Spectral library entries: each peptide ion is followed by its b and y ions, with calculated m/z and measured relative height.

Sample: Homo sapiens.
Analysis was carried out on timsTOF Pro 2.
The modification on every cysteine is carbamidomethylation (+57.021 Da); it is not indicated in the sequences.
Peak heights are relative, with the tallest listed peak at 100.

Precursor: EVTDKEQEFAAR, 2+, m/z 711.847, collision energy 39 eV
229.118 69 b2
445.193 50 b4
464.262 33 y4
573.288 28 b5
593.304 60 y5
702.330 92 b6
721.363 41 y6
830.389 18 b7
850.405 100 y7
959.432 84 b8
978.500 38 y8
1093.527 38 y9
1106.500 18 b9
1177.537 53 b10
1194.575 61 y10
1248.574 36 b11
1293.643 42 y11

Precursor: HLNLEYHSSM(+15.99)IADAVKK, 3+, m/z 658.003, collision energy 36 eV
223.160 55 y4++
251.150 39 b2
275.208 22 y2
374.276 58 y3
445.313 45 y4
454.225 39 b7++
478.277 74 b4
497.741 55 b8++
541.257 38 b9++
560.340 66 y5
601.814 100 y11++
607.320 56 b5
614.774 36 b10++
631.377 46 y6
671.316 46 b11++
706.835 60 b12++
744.461 57 y7
747.867 56 y13++
764.348 37 b13++
770.383 36 b6
799.867 57 b14++
804.409 38 y14++
849.401 49 b15++
861.430 59 y15++
891.497 22 y8
907.442 38 b7
917.972 47 y16++
978.529 46 y9
994.474 37 b8
1065.561 28 y10
1081.506 16 b9
1365.683 36 y12
1494.726 29 y13
1697.795 31 b15

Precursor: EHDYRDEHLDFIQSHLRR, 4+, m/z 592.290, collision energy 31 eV
473.188 100 b7++
528.807 39 y8++
586.320 59 y9++
642.862 57 y10++
711.392 55 y11++
816.327 44 b6
945.370 31 b7

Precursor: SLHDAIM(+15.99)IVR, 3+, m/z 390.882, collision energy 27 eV
267.657 78 y4++
274.187 52 y2
338.182 47 b3
387.271 100 y3
453.209 76 b4
524.246 81 b5
534.307 56 y4
637.330 60 b6
784.366 29 b7
897.450 38 b8

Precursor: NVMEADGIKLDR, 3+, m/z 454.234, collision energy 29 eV
290.146 61 y2
351.219 100 y6++
403.230 46 y3
408.732 83 y7++
508.772 79 y9++
531.325 74 y4
545.239 62 b5
574.292 77 y10++
623.827 46 y11++
644.409 37 y5
701.430 44 y6
816.457 57 y7
887.495 39 y8
1016.537 26 y9

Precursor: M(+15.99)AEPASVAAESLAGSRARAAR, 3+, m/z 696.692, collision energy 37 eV
700.432 100 y6
702.313 58 b7
773.350 20 b8
787.465 55 y7
844.387 37 b9
973.430 67 b10
1388.636 18 b15

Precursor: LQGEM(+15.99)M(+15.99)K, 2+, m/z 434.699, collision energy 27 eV
242.150 78 b2
441.184 58 y3
570.226 65 y4
627.248 100 y5
722.285 64 b6
755.306 47 y6

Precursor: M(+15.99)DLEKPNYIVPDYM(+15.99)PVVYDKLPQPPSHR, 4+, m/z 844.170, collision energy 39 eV
376.154 16 b3
399.210 15 y3
496.263 93 y4
504.229 92 b8++
505.196 50 b4
560.771 74 b9++
593.315 47 y5
610.305 33 b10++
633.291 8 b5
669.352 47 y11++
721.374 34 y6
797.877 76 b13++
816.946 44 y14++
818.427 52 y7
844.387 32 b7
931.511 71 y8
1007.450 100 b8
1029.509 70 y17++
1059.606 39 y9
1078.036 61 y18++
1120.534 36 b9
1174.633 36 y10
1219.603 37 b10
1316.656 38 b11
1337.696 36 y11

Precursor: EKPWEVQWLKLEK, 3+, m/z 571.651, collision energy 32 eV
276.155 27 y2
389.239 29 y3
517.334 29 y4
541.277 15 b4
542.267 15 b8++
586.837 32 y9++
630.419 41 y5
670.320 28 b5
679.877 41 y10++
728.403 100 y11++
783.919 14 b12++
816.498 40 y6
944.556 17 y7
1043.625 19 y8
1172.667 18 y9
1358.747 4 y10

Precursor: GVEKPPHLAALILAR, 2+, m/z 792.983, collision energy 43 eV
246.156 62 y2
286.140 55 b3
414.235 100 b4
472.324 24 y4
511.287 57 b5
608.340 83 b6
656.445 54 y6
727.482 79 y7
745.399 79 b7
840.567 25 y8
858.483 66 b8
929.520 17 b9
977.625 53 y9
1074.678 71 y10
1171.731 59 y11
1226.726 29 b12
1299.826 18 y12

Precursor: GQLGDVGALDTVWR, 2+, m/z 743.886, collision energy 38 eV
299.171 55 b3
361.198 64 y2
460.267 33 y3
471.220 68 b5
561.314 44 y4
570.288 71 b6
627.310 85 b7
676.341 91 y5
698.347 38 b8
789.425 68 y6
811.431 51 b9
860.462 56 y7
917.484 100 y8
1016.552 42 y9
1131.579 42 y10
1188.601 62 y11
1301.685 33 y12

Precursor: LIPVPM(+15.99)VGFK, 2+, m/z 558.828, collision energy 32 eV
450.271 12 y4
597.307 3 y5
667.385 19 b6
694.359 100 y6
793.428 21 y7
890.480 69 y8